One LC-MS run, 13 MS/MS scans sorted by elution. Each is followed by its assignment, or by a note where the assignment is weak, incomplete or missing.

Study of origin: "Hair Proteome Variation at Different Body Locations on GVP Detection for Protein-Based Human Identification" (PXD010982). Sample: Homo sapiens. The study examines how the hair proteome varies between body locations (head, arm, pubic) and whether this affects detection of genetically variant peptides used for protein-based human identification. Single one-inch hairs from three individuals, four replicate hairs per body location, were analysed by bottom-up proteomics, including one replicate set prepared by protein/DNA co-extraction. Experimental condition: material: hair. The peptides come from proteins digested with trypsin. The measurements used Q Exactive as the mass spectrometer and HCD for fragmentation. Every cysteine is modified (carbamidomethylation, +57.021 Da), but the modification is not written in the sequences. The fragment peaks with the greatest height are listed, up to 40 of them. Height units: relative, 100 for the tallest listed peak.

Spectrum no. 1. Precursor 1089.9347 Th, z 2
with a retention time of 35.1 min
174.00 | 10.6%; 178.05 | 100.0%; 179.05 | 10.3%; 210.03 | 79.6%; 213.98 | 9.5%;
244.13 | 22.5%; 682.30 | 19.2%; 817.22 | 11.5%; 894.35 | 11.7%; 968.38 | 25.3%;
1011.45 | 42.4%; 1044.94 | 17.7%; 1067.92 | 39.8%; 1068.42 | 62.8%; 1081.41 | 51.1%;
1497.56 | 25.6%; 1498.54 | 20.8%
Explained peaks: y2 = 244.13, y7 = 894.35, y12 = 1497.56, b5 = 682.30, b15²⁺ = 968.38, prec-NH3²⁺ = 1081.41
Call: TTYCRPSCCVSSCCRPQ
Confidence: possible

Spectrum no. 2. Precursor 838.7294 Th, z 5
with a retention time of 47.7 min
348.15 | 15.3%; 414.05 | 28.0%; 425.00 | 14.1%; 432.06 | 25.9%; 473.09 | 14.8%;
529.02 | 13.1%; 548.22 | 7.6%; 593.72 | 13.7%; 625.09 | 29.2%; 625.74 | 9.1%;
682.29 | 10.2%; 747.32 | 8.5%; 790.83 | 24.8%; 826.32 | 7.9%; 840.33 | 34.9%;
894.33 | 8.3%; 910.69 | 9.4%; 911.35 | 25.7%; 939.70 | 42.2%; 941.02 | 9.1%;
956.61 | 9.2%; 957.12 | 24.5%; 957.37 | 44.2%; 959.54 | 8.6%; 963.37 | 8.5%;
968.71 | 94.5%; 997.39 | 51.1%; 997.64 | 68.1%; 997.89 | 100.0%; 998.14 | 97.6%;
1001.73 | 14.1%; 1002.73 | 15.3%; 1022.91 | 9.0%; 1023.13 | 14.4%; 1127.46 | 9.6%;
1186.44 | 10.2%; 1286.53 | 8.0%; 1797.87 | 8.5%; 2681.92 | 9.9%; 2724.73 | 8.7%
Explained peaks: y11²⁺ = 747.32, y12²⁺ = 790.83, y17²⁺ = 1127.46, y20³⁺ = 910.69, y21³⁺ = 939.70, y22³⁺ = 968.71, y23³⁺ = 1001.73, b5 = 682.29, b9 = 1186.44, b9²⁺ = 593.72, b3-H2O = 348.15
Call: TTYCRPSCCVSSCCRPQCCQSVCCQPTCCRPR selected as M+1
Confidence: probable
PTMs: only the fixed ones
Intensity explained: 26%
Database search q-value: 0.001
Protein's organism: Homo sapiens
Order not fixed by the main ion series: T1-R5, P6-C9, C13-R15, P16-Q20, V22-R32

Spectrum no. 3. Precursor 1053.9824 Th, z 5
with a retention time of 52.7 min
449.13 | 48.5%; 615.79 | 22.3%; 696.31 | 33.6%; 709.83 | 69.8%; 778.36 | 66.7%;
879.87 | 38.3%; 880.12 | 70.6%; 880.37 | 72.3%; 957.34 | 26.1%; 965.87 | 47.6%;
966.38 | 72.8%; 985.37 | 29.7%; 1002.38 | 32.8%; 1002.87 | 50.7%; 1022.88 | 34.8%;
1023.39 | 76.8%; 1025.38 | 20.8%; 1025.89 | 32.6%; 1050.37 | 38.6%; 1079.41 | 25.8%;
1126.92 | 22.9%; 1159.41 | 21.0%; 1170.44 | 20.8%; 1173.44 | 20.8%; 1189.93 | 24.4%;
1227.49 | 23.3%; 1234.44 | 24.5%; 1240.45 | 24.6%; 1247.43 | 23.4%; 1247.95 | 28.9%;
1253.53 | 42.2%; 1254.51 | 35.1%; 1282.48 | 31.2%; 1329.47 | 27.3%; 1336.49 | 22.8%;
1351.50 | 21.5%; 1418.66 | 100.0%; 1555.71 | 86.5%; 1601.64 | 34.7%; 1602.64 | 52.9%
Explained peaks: y7 = 985.37, y15²⁺ = 1022.88, b15²⁺ = 957.34, prec-NH3⁵⁺ = 1050.37, y15²⁺ M+1 = 1023.39
Call: TTCCHPSCCVSSCCRPQCCQSVCCQPTCCRPQCCQTTCCR selected as M+1
Confidence: unlikely
Runners-up: TTCCHPSCCVSSCCRPQCCQSVCCQPTCCRPQ(deam)CCQTTCCR - unlikely

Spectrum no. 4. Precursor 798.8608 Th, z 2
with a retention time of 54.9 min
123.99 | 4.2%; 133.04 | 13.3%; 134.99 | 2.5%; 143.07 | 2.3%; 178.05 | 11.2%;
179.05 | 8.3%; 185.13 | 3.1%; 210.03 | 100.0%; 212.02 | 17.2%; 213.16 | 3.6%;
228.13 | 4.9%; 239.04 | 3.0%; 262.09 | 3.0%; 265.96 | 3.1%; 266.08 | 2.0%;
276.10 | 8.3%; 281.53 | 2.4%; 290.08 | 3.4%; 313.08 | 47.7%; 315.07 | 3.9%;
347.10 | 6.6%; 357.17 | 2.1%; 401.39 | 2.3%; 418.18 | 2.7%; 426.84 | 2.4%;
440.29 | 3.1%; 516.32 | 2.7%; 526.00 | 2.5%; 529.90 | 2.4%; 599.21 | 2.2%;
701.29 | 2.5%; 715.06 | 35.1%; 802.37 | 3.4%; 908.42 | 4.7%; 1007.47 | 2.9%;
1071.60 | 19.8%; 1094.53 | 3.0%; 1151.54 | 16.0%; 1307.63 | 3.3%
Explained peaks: y8 = 908.42, y10 = 1094.53, y11 = 1151.54, y13 = 1307.63, b2 = 290.08, b3 = 347.10, a1 = 133.04, a2 = 262.09
Call: CEGVGSVNVCVSSSR
Confidence: likely

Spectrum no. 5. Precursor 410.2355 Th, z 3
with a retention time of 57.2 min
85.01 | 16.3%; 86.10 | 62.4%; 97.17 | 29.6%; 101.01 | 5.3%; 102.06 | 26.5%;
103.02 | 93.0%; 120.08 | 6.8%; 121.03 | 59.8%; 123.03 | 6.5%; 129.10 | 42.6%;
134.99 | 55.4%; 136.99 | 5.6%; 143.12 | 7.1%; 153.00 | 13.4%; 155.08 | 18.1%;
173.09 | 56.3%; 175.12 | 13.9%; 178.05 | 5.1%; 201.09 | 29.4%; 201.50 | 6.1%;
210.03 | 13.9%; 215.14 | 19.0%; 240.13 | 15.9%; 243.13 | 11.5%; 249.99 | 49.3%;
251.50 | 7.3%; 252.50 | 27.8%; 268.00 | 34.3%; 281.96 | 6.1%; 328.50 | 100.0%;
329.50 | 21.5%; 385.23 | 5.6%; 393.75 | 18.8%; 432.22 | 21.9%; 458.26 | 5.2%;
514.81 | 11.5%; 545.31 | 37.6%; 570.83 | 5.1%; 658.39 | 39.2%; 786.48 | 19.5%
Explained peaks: y1 = 175.12, y3 = 432.22, y4 = 545.31, y5 = 658.39, y6 = 786.48, y6²⁺ = 393.75, y7²⁺ = 458.26, y8²⁺ = 514.81, b2 = 201.09, y6-NH3²⁺ = 385.23, a2 = 173.09, imm L/I = 86.10, imm E = 102.06
Call: AELEKLIQQ(deam)R
Confidence: likely
Runners-up: AELEKLIQ(deam)QR - unlikely
The fragments leave the site open.
Protein's organism: Homo sapiens

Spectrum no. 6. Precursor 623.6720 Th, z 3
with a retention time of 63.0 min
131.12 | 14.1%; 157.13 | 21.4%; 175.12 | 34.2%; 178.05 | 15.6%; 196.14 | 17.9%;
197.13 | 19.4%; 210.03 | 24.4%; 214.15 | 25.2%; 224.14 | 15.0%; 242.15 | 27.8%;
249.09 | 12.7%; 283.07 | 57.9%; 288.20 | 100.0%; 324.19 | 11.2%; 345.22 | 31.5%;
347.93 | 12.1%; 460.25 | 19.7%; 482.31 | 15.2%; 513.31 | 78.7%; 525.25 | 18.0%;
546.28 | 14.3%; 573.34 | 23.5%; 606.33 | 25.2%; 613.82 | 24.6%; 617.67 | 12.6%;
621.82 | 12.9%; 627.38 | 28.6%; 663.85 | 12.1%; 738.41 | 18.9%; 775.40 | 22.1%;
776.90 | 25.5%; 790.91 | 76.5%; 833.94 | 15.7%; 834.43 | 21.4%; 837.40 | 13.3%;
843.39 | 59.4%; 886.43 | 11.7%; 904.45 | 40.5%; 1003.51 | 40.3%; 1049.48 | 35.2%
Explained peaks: y1 = 175.12, y2 = 288.20, y5 = 627.38, y8²⁺ = 513.31, y11²⁺ = 663.85, b8 = 843.39, b14²⁺ = 790.91, y13-NH3²⁺ = 776.90, y14-NH3²⁺ = 833.94, a2 = 157.13, prec-NH3³⁺ = 617.67
Call: ALNSRGEDLERPLELR selected as M+1
Confidence: probable
PTMs: none
Intensity explained: 42%
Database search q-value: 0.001
Protein's organism: Homo sapiens
Order not fixed by the main ion series: A1-R5, G6-D8, L9-R11, P12-E14

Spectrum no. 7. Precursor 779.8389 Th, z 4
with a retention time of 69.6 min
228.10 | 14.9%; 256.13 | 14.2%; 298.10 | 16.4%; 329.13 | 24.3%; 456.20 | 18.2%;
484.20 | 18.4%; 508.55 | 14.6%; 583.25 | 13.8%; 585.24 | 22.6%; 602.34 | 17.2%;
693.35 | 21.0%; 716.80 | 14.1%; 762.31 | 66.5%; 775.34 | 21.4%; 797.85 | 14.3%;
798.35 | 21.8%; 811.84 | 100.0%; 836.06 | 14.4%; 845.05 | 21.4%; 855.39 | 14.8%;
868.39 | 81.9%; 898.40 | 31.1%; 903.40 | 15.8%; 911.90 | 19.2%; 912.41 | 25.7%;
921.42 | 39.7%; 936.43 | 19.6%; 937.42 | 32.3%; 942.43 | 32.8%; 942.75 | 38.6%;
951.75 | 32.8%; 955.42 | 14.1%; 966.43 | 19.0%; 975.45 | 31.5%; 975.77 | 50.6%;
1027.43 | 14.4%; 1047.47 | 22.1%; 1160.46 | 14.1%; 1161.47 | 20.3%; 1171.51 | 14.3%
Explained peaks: y9 = 1047.47, b4 = 484.20, b5 = 585.24, b9²⁺ = 583.25, b12²⁺ = 762.31, b12³⁺ = 508.55, b13²⁺ = 811.84, b14²⁺ = 868.39, b15²⁺ = 911.90, b16²⁺ = 955.42, b21³⁺ = 845.05, b22³⁺ = 898.40, b23³⁺ = 951.75, b3-H2O = 329.13, b15-NH3²⁺ = 903.40, a4 = 456.20, prec-H2O⁴⁺ = 775.34, CH internal = 298.10
Call: VSCHTTCYRPTCVISSCPRPLCCASS
Confidence: probable
PTMs: only the fixed ones
Intensity explained: 53%
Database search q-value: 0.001
Order not fixed by the main ion series: V1-H4, T6-R9, P10-C12, P18-L21, A24-S26

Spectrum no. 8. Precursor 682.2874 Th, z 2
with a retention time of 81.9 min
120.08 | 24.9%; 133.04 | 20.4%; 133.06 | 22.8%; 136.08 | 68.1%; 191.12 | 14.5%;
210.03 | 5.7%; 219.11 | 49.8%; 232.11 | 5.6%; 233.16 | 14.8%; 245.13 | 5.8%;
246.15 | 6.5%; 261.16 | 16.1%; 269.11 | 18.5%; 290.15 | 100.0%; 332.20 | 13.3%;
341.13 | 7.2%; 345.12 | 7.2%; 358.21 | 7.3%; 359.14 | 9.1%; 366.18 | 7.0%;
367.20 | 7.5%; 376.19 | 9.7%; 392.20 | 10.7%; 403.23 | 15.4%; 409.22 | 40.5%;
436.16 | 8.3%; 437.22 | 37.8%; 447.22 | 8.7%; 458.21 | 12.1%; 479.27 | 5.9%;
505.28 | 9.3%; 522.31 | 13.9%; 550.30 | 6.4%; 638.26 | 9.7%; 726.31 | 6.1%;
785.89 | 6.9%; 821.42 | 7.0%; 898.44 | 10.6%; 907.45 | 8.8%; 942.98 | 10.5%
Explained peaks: y2 = 269.11, y6 = 726.31, b5 = 638.26, b3-H2O = 345.12, PTC-H2O internal = 341.13, PTC internal = 359.14, CFQ internal = 436.16, PTCV internal = 458.21, imm F = 120.08, imm C(cam) = 133.04, imm Y = 136.08
Call: TTCFQPTCVYS
Confidence: possible

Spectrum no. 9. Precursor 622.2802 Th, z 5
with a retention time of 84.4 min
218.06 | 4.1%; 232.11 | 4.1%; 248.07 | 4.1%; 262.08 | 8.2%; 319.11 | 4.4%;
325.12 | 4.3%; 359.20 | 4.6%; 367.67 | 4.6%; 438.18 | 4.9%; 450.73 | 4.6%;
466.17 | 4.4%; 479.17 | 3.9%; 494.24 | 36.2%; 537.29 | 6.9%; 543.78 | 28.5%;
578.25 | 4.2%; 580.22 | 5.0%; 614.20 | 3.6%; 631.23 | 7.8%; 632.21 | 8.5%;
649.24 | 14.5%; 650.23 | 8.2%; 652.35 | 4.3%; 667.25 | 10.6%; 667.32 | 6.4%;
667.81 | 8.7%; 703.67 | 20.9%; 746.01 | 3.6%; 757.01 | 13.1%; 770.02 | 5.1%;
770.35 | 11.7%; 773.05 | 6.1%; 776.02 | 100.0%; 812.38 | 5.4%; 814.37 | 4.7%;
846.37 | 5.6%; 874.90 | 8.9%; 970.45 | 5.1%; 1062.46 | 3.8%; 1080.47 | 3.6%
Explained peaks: y3 = 359.20, y8²⁺ = 450.73, y9²⁺ = 494.24, y10²⁺ = 543.78, y16²⁺ = 874.90, y19³⁺ = 703.67, y20³⁺ = 757.01, y21³⁺ = 776.02, b2 = 262.08, b3 = 319.11, b4 = 466.17, b5 = 580.22, b6 = 667.25, y6-NH3 = 652.35, y7-NH3 = 812.38, y9-NH3 = 970.45, b6-H2O = 649.24, b6-NH3 = 650.23, a4 = 438.18, CG internal = 218.06, SC internal = 248.07, CGFN internal = 479.17
Call: TCGFNSIGCGFRPGNFSCVSACGPRPSR selected as M+2
Confidence: confident
PTMs: only the fixed ones
Intensity explained: 75%
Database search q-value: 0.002
Protein's organism: Homo sapiens
Order not fixed by the main ion series: T1-C2, G10-R12, P13-C18, A21-R25, P26-R28

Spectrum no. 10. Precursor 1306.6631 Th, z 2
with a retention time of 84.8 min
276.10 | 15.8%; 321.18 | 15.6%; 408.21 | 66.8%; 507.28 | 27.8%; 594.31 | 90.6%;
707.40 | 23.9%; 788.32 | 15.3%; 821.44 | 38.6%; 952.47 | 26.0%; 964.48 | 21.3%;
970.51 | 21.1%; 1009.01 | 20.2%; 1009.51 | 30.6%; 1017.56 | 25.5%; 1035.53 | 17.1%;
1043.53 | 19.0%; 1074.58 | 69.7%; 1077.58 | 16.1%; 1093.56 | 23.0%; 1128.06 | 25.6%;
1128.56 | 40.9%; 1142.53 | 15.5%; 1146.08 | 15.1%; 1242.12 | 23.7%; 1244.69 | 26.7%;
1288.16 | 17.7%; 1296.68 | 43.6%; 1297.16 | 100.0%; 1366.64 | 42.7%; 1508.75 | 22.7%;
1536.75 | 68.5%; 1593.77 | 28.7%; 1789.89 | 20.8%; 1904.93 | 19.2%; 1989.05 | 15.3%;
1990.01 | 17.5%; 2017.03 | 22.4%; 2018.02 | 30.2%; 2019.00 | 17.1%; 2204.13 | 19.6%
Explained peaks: y3 = 321.18, y4 = 408.21, y5 = 507.28, y6 = 594.31, y7 = 707.40, y8 = 821.44, y10 = 1017.56, y11 = 1074.58, y13 = 1244.69, y18²⁺ = 970.51, y21²⁺ = 1128.06, b8 = 964.48, b9 = 1077.58, b11 = 1366.64, b13 = 1536.75, b14 = 1593.77, b16 = 1789.89, b17²⁺ = 952.47, b18 = 2017.03, b18²⁺ = 1009.01, b19-H2O²⁺ = 1043.53, b20-NH3²⁺ = 1093.56, a13 = 1508.75, prec-H2O²⁺ = 1296.68, prec-NH3²⁺ = 1297.16, b18²⁺ M+1 = 1009.51, y21²⁺ M+1 = 1128.56
Call: LLEGEEHRLCEGIGPVNISVSSSK selected as M+2
Confidence: confident
PTMs: only the fixed ones
Intensity explained: 80%
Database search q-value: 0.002
Protein's organism: Homo sapiens
Order not fixed by the main ion series: L1-E3, G4-E6, H7-R8, C10-E11, G12-I13, P15-V16, S22-K24

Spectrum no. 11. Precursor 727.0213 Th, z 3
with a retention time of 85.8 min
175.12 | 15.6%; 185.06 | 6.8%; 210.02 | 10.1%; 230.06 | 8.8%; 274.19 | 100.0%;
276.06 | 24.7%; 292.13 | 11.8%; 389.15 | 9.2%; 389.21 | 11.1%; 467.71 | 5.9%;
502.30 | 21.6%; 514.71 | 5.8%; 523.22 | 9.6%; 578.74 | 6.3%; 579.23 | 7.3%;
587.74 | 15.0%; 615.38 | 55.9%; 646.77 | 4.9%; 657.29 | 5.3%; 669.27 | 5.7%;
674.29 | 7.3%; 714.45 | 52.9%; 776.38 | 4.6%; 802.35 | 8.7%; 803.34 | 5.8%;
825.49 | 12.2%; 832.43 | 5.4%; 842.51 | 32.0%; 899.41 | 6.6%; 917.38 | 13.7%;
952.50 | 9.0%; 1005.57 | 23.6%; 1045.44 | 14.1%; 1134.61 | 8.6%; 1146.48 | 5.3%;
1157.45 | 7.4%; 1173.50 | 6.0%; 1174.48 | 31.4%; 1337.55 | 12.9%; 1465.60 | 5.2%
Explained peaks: y1 = 175.12, y2 = 274.19, y3 = 389.21, y4 = 502.30, y5 = 615.38, y6 = 714.45, y7 = 842.51, y8 = 1005.57, y9 = 1134.61, y15²⁺ = 952.50, b2 = 276.06, b3 = 389.15, b5 = 674.29, b6 = 802.35, b7 = 917.38, b8 = 1045.44, b8²⁺ = 523.22, b9 = 1174.48, b9²⁺ = 587.74, b10 = 1337.55, b10²⁺ = 669.27, b11 = 1465.60, y7-NH3 = 825.49, b8-NH3²⁺ = 514.71, b9-NH3 = 1157.45, b9-H2O²⁺ = 578.74, b9-NH3²⁺ = 579.23, a9 = 1146.48, YQ internal = 292.13
Call: CDLERQN(deam)QEYQVLLDVR
Confidence: likely
Runners-up: CDLERQ(deam)NQEYQVLLDVR - unlikely
The fragments leave the site open.
Protein's organism: Homo sapiens

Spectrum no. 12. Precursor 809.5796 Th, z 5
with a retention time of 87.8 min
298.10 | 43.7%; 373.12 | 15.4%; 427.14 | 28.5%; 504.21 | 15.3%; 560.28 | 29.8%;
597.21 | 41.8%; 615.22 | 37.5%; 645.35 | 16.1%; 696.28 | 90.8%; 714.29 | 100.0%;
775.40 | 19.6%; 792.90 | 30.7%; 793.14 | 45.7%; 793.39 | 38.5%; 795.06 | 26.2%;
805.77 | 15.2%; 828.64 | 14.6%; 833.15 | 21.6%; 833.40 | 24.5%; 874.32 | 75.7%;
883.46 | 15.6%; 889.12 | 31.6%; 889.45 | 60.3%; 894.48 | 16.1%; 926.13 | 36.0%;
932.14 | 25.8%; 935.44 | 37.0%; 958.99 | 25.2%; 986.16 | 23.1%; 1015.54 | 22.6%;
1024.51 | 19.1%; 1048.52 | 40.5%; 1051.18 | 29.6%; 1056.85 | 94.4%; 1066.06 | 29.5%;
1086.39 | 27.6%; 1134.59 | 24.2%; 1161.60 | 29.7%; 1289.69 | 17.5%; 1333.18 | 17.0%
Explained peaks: y5 = 560.28, y7 = 775.40, y8 = 935.44, y9 = 1048.52, y10 = 1161.60, y11 = 1289.69, y11²⁺ = 645.35, y15²⁺ = 894.48, y16²⁺ = 958.99, y17²⁺ = 1015.54, y18²⁺ = 1066.06, y19²⁺ = 1134.59, y20³⁺ = 805.77, y22²⁺ = 1333.18, y22³⁺ = 889.12, y24³⁺ = 986.16, y25³⁺ = 1024.51, y26³⁺ = 1056.85, b2 = 298.10, b3 = 427.14, b5 = 615.22, b6 = 714.29, b7 = 874.32, b9 = 1086.39, b5-H2O = 597.21, b6-H2O = 696.28, CPD internal = 373.12, PDYQ internal = 504.21, y22³⁺ M+1 = 889.45
Call: CHESTVCPDYQSYFHTIEELQQKILCSKAENAR selected as M+2
Confidence: confident
PTMs: only the fixed ones
Intensity explained: 77%
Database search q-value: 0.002
Protein's organism: Homo sapiens
Order not fixed by the main ion series: C1-H2, S4-T5, Y10-Q11, S12-Y13, E19-Q22, S27-K28, A29-R33

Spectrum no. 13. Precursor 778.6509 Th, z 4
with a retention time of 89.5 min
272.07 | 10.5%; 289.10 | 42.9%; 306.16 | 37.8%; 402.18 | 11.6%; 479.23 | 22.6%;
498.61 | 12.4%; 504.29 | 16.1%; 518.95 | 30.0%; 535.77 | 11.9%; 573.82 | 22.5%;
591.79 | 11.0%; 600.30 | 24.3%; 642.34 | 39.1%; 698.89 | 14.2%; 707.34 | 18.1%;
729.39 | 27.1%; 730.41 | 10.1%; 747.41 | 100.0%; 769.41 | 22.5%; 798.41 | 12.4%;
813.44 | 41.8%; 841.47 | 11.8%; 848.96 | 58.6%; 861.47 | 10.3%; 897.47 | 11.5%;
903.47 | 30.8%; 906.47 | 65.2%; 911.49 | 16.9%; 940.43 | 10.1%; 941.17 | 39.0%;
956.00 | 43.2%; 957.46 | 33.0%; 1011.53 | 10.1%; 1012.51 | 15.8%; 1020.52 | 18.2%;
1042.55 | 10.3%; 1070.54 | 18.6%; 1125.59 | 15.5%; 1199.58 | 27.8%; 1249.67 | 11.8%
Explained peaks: y2 = 306.16, y9²⁺ = 573.82, y12²⁺ = 729.39, y13³⁺ = 518.95, y14²⁺ = 813.44, y15²⁺ = 848.96, y16²⁺ = 906.47, y17²⁺ = 956.00, y18²⁺ = 1020.52, y24³⁺ = 903.47, y25³⁺ = 941.17, b2 = 289.10, b3 = 402.18, b8 = 957.46, b8²⁺ = 479.23, b9 = 1070.54, b9²⁺ = 535.77, b10 = 1199.58, b10²⁺ = 600.30, b12²⁺ = 707.34, y13-NH3²⁺ = 769.41, y16-H2O²⁺ = 897.47, b2-NH3 = 272.07, b8-NH3 = 940.43, b10-NH3²⁺ = 591.79, a9 = 1042.55
Call: CQLGDRLNIEVDAAPPVDLTRVLEEMR selected as M+2
Confidence: probable
PTMs: only the fixed ones
Intensity explained: 70%
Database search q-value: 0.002
Protein's organism: Homo sapiens
Order not fixed by the main ion series: C1-Q2, G4-N8, P16-D18, L19-E25, M26-R27